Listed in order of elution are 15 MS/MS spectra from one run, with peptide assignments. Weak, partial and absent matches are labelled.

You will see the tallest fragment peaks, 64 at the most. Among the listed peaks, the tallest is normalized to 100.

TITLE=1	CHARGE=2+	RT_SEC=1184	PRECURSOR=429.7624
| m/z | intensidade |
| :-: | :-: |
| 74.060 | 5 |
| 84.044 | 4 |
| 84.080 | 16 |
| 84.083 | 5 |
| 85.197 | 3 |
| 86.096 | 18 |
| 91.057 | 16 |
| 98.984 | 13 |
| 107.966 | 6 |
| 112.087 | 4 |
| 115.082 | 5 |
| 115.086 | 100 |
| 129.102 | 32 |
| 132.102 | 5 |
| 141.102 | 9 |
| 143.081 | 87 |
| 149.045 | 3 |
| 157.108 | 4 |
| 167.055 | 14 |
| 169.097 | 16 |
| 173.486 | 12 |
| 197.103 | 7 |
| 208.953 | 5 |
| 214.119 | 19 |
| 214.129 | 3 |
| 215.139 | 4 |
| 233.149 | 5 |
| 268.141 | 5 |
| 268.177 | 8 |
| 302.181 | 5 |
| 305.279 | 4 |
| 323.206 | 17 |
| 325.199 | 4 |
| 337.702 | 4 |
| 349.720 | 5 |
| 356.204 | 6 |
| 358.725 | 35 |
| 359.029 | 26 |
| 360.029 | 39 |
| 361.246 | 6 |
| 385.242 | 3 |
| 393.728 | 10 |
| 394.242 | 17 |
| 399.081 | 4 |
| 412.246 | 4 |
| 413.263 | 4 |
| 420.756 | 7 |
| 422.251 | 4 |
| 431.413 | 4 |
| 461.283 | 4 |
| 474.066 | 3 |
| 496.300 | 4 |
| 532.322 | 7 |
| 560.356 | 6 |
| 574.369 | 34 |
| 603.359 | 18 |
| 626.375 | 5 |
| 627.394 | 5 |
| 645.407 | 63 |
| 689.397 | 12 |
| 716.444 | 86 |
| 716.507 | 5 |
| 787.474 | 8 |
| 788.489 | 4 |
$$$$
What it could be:
- AAAAGRKTL 0.95
Modifications: none
Source protein: Mitochondrial nucleoid-associated protein 1 (MTNAP1, Q9BSJ5)
Protein's organism: Homo sapiens
Observed mass: 857.510 Da
Stretches of unproven order: G5-R6
Matched peaks: y1 +L = 132.102; y2 +T = 233.149; y3 +K = 361.246; y5 +GR = 574.369; y6 +A = 645.407; y6++ = 323.206; y7 +A = 716.444; y7++ = 358.725; y8 +A = 787.474; y8++ = 394.242; b2 +AA = 143.081; b3 +A = 214.119; b7 = 626.375; y2-H2O = 215.139; y6-H2O = 627.394; y7-H2O++ = 349.720; y8-H2O++ = 385.242; a2 = 115.086; parent-H2O++ = 420.756; int GR = 214.129; int AAGR = 356.204; int AGRK = 413.263; imm. T = 74.060; imm. K-NH3 = 84.080; imm. L/I = 86.096; imm. R-NH3 = 112.087

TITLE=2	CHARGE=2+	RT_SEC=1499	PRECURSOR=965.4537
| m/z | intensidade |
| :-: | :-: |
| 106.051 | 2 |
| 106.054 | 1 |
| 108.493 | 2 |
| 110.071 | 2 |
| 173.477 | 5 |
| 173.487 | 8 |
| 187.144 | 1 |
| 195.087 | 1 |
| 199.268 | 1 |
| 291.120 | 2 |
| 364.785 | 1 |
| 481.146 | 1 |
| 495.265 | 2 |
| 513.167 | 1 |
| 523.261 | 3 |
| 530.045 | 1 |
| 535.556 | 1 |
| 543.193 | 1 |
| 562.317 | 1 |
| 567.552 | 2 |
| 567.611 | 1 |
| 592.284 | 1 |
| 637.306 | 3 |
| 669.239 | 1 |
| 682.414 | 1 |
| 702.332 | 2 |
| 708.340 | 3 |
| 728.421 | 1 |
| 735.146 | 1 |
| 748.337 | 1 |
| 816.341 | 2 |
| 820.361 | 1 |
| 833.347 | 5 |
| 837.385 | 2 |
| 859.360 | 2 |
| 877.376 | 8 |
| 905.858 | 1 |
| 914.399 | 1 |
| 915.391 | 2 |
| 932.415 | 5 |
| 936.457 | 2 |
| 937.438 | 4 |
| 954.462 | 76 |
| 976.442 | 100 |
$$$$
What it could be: unknown
Observed mass: 1928.893 Da

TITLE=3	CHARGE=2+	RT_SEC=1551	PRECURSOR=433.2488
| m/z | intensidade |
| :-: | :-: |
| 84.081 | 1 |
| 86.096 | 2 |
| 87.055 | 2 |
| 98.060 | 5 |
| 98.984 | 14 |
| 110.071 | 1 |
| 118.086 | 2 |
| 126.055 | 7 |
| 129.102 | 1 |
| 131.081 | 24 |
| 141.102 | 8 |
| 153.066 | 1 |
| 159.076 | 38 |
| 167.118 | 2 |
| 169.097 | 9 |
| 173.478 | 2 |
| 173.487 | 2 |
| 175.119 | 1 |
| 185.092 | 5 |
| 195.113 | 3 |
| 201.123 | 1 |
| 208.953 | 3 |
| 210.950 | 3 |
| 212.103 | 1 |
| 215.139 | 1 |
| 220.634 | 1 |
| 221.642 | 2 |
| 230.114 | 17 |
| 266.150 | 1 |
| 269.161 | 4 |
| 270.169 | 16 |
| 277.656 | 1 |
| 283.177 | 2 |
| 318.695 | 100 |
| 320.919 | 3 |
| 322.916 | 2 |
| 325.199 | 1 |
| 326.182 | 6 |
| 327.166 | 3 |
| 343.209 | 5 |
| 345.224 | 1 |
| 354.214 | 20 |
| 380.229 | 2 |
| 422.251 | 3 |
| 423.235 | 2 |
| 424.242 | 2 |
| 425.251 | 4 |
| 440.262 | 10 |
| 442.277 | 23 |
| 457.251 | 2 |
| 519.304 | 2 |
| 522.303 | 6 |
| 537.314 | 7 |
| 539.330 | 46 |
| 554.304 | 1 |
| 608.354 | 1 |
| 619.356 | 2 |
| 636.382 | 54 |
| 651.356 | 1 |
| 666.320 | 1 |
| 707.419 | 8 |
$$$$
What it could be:
- SAAPPPARV 0.95
Modifications: none
Source protein: Protein FAM117B (FAM117B, Q6P1L5)
Protein's organism: Homo sapiens
Observed mass: 864.483 Da
Stretches of unproven order: S1-A2, A7-R8
Matched peaks: y1 +V = 118.086; y3 +AR = 345.224; y4 +P = 442.277; y4++ = 221.642; y5 +P = 539.330; y5++ = 270.169; y6 +P = 636.382; y6++ = 318.695; y7 +A = 707.419; y7++ = 354.214; b2 +SA = 159.076; b3 +A = 230.114; b4 +P = 327.166; y4-NH3 = 425.251; y5-NH3 = 522.303; y6-NH3 = 619.356; b3-H2O = 212.103; a2 = 131.081; parent-H2O++ = 424.242; int AP-CO = 141.102; int PP-CO = 167.118; int AP = 169.097; int PP = 195.113; int APP = 266.150; int PAR = 325.199; int PPAR = 422.251; int PPPAR = 519.304

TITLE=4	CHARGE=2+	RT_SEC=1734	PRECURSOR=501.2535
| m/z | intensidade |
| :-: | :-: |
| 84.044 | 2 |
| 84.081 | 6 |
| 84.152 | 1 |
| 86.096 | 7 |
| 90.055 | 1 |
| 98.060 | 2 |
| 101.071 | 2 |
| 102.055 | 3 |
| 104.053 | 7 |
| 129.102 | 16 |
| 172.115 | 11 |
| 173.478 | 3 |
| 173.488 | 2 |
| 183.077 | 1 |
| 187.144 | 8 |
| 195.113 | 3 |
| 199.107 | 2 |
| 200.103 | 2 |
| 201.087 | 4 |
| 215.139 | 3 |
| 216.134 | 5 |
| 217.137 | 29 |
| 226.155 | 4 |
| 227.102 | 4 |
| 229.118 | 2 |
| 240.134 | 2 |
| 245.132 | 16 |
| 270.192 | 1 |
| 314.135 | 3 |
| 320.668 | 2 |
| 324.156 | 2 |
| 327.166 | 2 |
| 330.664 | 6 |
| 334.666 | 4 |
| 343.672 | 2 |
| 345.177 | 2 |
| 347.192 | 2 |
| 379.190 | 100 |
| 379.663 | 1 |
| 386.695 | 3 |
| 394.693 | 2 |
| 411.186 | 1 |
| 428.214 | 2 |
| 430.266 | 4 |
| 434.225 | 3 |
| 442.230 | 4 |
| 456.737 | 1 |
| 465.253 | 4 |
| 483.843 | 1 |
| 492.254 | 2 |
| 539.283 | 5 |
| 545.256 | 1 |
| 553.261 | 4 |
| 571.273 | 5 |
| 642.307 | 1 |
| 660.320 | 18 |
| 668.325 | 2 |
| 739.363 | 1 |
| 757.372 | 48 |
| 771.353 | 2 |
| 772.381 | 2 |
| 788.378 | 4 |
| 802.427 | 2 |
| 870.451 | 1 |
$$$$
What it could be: unassigned
Observed mass: 1000.492 Da

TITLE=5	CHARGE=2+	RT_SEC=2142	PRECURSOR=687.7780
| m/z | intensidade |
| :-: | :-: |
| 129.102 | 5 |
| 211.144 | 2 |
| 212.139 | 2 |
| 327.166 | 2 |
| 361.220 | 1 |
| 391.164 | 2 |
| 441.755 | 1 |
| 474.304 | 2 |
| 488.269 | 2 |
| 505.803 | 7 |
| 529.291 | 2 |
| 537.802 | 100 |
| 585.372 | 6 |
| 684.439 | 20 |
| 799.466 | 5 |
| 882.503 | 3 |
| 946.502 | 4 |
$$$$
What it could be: unassigned
Observed mass: 1373.541 Da

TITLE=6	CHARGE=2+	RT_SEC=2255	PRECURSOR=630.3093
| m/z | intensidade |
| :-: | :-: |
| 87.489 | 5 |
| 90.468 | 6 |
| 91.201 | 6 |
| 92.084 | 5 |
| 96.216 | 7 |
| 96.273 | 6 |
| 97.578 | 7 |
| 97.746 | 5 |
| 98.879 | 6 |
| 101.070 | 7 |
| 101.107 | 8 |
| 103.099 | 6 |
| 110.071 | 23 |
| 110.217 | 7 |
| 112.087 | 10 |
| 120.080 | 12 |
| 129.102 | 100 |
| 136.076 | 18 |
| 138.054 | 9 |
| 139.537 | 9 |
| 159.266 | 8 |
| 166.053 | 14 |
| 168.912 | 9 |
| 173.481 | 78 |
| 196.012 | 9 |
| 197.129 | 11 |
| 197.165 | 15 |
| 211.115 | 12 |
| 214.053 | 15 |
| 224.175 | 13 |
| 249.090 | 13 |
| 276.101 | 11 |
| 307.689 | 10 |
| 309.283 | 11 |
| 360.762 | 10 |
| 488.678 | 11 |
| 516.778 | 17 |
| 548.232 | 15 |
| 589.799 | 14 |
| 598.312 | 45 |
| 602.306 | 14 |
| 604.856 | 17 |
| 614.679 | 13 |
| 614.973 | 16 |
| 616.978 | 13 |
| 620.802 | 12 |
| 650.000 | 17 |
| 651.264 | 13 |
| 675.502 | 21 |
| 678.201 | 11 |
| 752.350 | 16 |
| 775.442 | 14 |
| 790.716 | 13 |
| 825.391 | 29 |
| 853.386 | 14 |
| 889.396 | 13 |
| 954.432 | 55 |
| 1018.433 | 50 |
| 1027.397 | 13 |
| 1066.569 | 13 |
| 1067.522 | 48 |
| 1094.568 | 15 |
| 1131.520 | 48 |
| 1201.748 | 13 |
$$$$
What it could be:
- KLEERFYQM[Oxidation] 0.85
- something else 0.15
Modifications: oxidation on M9
Source protein: UBX domain-containing protein 8 (UBXN8, O00124)
Protein's organism: Homo sapiens
Observed mass: 1258.604 Da
Stretches of unproven order: E4-Q8
Matched peaks: y1 +M[Oxidation] = 166.053; y6 = 889.396; y7 +E = 1018.433; y8 +L = 1131.520; b8 = 1094.568; y2-H2O = 276.101; y6-CH4SO = 825.391; y7-CH4SO = 954.432; y8-CH4SO = 1067.522; b2-H2O = 224.175; a1 = 101.107; a8 = 1066.569; parent-CH4SO++ = 598.312; imm. Q = 101.070; imm. R-NH3 = 112.087; imm. F = 120.080; imm. Y = 136.076

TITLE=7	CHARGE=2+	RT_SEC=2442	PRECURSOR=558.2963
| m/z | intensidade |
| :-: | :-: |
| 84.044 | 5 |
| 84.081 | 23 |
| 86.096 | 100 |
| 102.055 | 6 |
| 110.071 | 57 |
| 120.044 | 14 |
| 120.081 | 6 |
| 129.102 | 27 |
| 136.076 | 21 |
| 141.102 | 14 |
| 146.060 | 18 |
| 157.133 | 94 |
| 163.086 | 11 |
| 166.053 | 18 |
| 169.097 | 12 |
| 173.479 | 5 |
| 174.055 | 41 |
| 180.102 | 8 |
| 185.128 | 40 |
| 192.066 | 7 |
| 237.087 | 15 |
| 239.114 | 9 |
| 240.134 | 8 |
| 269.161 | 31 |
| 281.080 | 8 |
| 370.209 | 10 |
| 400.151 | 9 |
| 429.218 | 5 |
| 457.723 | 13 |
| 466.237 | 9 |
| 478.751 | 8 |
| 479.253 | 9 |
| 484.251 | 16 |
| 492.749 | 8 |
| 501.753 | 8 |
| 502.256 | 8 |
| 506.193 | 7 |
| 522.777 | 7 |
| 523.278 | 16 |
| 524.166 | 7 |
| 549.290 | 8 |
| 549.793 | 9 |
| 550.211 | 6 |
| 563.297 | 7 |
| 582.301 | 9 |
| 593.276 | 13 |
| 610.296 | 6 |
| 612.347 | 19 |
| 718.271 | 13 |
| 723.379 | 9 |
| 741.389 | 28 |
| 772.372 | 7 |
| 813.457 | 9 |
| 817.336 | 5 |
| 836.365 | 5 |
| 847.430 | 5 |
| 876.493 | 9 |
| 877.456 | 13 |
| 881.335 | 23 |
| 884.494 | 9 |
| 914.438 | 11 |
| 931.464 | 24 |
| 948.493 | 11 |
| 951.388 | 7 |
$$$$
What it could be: no reliable match
Observed mass: 1114.578 Da

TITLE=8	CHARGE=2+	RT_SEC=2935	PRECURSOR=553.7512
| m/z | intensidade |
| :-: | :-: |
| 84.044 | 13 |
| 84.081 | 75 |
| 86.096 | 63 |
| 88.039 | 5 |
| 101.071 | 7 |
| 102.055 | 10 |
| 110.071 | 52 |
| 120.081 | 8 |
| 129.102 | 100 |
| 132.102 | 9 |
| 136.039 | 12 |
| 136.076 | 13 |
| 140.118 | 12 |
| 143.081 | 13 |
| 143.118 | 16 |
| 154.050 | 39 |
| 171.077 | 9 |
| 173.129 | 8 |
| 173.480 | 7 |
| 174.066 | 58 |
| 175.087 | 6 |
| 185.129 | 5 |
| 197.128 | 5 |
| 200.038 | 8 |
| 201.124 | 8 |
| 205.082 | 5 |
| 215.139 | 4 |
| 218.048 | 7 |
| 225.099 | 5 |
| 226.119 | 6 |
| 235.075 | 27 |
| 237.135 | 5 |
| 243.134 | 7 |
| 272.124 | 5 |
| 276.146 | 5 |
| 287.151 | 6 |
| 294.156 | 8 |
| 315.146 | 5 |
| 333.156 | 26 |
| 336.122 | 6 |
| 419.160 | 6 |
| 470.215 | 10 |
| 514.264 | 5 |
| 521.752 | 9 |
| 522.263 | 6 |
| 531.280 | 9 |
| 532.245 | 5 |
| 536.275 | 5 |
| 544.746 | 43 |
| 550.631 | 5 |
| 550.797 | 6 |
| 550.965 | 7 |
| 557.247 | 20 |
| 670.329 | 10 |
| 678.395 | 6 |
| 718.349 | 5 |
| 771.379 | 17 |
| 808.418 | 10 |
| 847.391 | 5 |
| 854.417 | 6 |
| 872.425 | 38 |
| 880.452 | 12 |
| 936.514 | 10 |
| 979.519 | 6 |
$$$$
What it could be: unassigned
Observed mass: 1105.488 Da

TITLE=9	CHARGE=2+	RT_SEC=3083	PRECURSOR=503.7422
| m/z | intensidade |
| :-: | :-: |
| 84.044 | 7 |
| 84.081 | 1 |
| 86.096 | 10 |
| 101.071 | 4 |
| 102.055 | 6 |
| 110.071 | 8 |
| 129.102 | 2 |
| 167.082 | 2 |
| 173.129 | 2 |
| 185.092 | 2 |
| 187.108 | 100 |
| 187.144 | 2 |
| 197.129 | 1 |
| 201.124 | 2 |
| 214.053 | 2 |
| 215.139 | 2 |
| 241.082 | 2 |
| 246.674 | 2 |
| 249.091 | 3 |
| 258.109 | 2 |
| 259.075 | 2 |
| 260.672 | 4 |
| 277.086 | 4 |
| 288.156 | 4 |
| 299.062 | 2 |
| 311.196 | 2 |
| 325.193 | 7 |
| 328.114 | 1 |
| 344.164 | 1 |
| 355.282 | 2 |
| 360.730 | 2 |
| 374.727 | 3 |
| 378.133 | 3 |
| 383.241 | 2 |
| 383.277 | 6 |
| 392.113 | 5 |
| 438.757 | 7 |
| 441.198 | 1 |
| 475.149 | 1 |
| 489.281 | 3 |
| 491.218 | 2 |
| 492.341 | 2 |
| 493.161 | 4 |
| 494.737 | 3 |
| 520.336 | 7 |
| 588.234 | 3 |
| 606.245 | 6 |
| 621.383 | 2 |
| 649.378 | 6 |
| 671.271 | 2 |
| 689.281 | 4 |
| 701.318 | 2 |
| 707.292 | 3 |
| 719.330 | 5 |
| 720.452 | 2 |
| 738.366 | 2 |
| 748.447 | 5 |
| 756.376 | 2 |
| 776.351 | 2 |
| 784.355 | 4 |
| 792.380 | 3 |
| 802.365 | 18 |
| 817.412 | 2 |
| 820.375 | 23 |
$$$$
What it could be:
- LTM[Oxidation]EDLTPA 0.90
Modifications: oxidation on M3
Source protein: Transcription initiation factor TFIID subunit 10 (TAF10, Q12962)
Protein's organism: Homo sapiens
Observed mass: 1005.470 Da
Stretches of unproven order: L1-T2, M3-E4, P8-A9
Matched peaks: y2 +PA = 187.108; y3 +T = 288.156; b2 +LT = 215.139; b4 +M[Oxidation]E = 491.218; b5 +D = 606.245; b6 +L = 719.330; b7 +T = 820.375; b2-H2O = 197.129; b3-H2O = 344.164; b5-H2O = 588.234; b6-H2O = 701.318; b7-CH4SO = 756.376; b7-H2O = 802.365; a2 = 187.144; a7 = 792.380; parent-H2O++ = 494.737; int TM[Oxidation] = 249.091; int M[Oxidation]E-H2O = 259.075; int M[Oxidation]E = 277.086; int TM[Oxidation]E = 378.133; int M[Oxidation]ED = 392.113; int TM[Oxidation]ED = 493.161; imm. E-H2O = 84.044; imm. L/I = 86.096; imm. E = 102.055

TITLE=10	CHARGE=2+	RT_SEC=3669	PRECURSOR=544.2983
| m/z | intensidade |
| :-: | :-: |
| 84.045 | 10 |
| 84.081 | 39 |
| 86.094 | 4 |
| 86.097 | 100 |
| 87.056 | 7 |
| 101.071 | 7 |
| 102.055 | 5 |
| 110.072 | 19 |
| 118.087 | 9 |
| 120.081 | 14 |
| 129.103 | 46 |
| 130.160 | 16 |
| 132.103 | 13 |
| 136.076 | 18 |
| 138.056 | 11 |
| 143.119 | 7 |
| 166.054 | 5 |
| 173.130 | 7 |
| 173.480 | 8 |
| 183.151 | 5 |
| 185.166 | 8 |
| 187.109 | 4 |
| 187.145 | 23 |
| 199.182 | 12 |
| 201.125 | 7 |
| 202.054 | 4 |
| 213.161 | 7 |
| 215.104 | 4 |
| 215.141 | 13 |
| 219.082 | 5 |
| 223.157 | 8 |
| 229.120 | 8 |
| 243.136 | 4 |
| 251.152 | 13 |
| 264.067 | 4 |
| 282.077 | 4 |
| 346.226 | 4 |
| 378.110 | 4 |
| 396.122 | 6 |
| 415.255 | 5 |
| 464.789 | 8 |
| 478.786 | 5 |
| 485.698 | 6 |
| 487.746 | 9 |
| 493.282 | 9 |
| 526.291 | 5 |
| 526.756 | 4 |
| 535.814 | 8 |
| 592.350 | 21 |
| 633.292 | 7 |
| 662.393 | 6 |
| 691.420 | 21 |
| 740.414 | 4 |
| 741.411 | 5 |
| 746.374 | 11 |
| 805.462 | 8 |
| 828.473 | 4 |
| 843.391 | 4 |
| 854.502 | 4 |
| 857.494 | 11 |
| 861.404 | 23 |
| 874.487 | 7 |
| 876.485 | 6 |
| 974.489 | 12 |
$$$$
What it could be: unassigned
Observed mass: 1086.582 Da

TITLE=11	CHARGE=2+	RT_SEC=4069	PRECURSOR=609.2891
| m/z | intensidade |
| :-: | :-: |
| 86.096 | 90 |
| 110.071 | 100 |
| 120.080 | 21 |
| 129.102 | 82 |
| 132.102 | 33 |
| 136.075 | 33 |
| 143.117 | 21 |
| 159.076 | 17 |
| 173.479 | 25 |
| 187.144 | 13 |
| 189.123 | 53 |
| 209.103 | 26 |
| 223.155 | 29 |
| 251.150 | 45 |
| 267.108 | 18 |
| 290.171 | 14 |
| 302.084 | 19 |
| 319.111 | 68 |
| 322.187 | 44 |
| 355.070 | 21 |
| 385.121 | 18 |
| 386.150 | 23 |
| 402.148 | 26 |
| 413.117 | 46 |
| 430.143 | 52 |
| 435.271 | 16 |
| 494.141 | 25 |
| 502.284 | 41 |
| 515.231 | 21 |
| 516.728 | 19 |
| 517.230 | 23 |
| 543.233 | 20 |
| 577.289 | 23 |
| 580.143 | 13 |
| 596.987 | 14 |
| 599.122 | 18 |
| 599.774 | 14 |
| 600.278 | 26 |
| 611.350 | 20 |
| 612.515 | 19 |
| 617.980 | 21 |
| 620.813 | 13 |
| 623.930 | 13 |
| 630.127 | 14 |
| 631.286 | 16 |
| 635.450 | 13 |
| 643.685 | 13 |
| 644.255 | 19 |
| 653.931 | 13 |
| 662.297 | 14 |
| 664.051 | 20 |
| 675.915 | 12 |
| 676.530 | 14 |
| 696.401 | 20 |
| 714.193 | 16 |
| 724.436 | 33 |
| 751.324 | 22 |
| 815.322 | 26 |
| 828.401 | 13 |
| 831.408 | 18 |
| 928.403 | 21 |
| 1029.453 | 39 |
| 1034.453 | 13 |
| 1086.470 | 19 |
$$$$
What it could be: no reliable match
Observed mass: 1216.564 Da

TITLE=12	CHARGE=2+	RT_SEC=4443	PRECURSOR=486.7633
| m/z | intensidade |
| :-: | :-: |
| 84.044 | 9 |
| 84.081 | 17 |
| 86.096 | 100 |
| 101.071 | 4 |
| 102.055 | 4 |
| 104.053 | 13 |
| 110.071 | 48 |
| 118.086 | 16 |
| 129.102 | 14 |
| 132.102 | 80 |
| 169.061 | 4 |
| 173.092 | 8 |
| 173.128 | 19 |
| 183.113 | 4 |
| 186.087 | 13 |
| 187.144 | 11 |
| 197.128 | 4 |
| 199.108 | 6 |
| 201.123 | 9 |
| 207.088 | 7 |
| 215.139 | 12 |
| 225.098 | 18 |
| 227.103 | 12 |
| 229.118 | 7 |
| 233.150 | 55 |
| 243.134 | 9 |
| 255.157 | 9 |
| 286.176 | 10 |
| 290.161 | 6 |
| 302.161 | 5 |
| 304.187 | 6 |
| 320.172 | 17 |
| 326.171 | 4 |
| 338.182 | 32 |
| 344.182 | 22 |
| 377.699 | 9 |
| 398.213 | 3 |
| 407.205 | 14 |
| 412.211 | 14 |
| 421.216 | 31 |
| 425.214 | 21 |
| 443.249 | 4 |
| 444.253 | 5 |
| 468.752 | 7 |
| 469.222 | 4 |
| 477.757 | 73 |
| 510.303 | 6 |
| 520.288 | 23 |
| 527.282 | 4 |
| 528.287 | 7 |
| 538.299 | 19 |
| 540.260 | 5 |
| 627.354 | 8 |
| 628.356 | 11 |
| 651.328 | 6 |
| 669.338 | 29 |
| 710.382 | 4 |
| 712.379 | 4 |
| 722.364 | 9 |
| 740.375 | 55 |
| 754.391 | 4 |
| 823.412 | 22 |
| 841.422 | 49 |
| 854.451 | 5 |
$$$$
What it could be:
- SLHSLMATL 0.99
Modifications: none
Source protein: Unconventional myosin-X (MYO10, Q9HD67)
Protein's organism: Homo sapiens
Observed mass: 971.512 Da
Stretches of unproven order: none
Matched peaks: y1 +L = 132.102; y2 +T = 233.150; y3 +A = 304.187; y8++ = 443.249; b2 +SL = 201.123; b3 +H = 338.182; b4 +S = 425.214; b5 +L = 538.299; b6 +M = 669.338; b7 +A = 740.375; b8 +T = 841.422; b8++ = 421.216; y2-H2O = 215.139; y3-H2O = 286.176; y7-H2O = 754.391; y7-H2O++ = 377.699; b2-H2O = 183.113; b3-H2O = 320.172; b4-H2O = 407.205; b5-H2O = 520.288; b6-H2O = 651.328; b6-H2O++ = 326.171; b7-H2O = 722.364; b8-H2O = 823.412; b8-H2O++ = 412.211; a2 = 173.128; a5 = 510.303; a7 = 712.379; parent-H2O++ = 477.757; int AT = 173.092; int HS-H2O = 207.088; int HS = 225.098; int HSLM = 469.222; imm. L/I = 86.096; imm. M = 104.053; imm. H = 110.071

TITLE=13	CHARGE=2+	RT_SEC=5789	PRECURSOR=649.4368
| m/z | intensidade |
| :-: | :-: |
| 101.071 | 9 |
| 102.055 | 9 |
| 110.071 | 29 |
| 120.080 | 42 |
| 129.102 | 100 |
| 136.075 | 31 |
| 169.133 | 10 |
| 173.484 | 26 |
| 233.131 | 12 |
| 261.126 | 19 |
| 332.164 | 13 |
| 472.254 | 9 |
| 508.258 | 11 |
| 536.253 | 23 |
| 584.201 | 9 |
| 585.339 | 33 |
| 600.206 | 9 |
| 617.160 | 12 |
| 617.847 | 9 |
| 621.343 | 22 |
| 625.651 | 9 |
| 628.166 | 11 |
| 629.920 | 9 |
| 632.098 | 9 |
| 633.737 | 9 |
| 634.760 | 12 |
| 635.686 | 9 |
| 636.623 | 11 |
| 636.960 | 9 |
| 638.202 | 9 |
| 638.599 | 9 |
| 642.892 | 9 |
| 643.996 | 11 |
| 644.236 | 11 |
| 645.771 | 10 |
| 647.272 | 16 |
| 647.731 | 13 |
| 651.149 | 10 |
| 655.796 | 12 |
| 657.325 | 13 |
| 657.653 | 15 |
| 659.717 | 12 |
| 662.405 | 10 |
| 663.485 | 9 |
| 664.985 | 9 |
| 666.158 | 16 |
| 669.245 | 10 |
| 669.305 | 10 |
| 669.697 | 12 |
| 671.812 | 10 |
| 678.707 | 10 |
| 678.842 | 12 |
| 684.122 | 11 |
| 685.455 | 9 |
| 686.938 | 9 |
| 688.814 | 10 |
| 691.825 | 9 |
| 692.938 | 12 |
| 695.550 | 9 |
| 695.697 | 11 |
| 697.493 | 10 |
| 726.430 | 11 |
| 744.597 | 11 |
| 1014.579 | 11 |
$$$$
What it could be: no reliable match
Observed mass: 1296.859 Da

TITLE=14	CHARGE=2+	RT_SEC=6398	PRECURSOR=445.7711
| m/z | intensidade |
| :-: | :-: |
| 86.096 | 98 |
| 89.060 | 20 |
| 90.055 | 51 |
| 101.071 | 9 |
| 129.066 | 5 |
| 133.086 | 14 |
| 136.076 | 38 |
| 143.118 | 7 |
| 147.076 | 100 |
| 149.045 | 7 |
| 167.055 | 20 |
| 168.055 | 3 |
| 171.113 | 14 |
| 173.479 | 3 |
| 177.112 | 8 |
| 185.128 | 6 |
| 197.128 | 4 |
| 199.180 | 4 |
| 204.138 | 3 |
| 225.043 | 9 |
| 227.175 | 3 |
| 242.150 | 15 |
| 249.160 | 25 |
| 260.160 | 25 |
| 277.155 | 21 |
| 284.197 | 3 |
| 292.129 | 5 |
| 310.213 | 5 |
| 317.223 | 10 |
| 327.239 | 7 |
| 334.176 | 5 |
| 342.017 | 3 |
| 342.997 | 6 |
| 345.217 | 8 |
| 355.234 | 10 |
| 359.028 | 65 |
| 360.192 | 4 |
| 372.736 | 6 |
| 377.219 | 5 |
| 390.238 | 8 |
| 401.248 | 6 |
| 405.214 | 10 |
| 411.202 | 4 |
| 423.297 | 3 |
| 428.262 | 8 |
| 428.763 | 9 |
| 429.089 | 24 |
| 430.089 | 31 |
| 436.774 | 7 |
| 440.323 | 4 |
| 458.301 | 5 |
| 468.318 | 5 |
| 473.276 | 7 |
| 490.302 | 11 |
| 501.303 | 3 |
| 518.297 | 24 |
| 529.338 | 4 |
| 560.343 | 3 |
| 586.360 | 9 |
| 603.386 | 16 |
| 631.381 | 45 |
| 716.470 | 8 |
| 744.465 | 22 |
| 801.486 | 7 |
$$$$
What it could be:
- ALGYLLLGA 0.55
- YLLAGILGA 0.30
The evidence is split between these peptides.
Observed mass: 889.528 Da
Matched peaks (best match): y1 +A = 90.055; y2 +G = 147.076; y3 +L = 260.160; b2 +AL = 185.128; b3 +G = 242.150; b4 +Y = 405.214; b5 +L = 518.297; b6 +L = 631.381; b7 +L = 744.465; b8 +G = 801.486; y2-H2O = 129.066; y4-H2O = 355.234; a4 = 377.219; a5 = 490.302; a6 = 603.386; a7 = 716.470; int LG-CO = 143.118; int LG = 171.113; int LL-CO = 199.180; int LL = 227.175; int YL-CO = 249.160; int YL = 277.155; int LLG = 284.197; int LGY = 334.176; int YLL = 390.238; imm. L/I = 86.096; imm. Y = 136.076

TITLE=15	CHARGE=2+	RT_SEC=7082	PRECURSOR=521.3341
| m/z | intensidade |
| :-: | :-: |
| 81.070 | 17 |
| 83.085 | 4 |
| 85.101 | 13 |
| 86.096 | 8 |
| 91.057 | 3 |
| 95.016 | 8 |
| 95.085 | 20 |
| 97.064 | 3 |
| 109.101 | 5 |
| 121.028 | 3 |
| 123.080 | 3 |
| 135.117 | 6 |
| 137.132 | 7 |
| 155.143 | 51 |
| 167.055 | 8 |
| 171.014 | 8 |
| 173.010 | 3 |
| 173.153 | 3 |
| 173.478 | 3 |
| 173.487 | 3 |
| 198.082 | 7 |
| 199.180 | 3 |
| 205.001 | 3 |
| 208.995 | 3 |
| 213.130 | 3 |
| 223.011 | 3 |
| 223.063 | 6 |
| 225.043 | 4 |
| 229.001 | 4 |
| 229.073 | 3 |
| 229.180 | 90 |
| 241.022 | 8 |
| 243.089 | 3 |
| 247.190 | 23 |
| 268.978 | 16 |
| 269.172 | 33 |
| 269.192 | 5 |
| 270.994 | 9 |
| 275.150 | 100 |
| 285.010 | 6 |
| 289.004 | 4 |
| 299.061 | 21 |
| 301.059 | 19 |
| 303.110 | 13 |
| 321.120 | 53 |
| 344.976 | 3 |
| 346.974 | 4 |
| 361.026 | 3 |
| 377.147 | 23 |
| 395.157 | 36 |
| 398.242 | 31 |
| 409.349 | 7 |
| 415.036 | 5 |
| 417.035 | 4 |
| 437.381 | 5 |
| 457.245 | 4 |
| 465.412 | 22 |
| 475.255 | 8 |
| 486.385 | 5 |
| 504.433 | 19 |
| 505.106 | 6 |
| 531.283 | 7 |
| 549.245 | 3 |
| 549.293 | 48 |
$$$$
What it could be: unidentified
Observed mass: 1040.654 Da

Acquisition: The sample was obtained from Homo sapiens. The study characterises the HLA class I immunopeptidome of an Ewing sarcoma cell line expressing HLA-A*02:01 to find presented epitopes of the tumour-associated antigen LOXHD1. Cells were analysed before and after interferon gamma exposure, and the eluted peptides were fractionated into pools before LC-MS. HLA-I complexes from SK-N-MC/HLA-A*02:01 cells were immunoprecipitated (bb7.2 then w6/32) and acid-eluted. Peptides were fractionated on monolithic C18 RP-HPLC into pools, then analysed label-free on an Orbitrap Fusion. Conditions of this sample: run type: fraction series; strain: SK-N-MC expressing HLA-A*02:01; material: cells; health: Ewing sarcoma; treatment: interferon gamma; dose: 100 IU/mL; time: 24 h; extract: HLA class I peptides (bb7.2 immunoprecipitation); fraction: 9. The analysis was done without digesting the sample with a protease. Peptides were fragmented with HCD and the spectra were recorded on Orbitrap Fusion.